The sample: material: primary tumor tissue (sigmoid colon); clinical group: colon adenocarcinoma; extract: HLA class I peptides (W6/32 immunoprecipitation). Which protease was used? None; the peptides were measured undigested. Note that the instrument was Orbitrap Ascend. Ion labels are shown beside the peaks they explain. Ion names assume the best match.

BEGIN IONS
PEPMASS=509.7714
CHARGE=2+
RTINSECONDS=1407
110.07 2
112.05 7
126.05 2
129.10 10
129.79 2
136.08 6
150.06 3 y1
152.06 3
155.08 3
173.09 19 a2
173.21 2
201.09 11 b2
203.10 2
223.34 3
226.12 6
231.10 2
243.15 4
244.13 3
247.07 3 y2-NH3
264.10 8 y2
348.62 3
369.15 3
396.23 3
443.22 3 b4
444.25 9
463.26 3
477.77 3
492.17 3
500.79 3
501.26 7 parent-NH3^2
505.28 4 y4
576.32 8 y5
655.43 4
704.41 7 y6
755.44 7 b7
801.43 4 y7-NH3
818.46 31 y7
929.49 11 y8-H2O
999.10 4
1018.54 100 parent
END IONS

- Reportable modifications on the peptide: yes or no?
  No modifications to list.

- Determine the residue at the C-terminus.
  The residue is methionine (M).

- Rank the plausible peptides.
  AENKAKINM
Confidence in the match: 99%

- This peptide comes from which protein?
  G2/mitotic-specific cyclin-B1 (CCNB1, P14635), residues 13 to 21.

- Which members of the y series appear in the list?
  y1, y2, y4, y5, y6 and y7.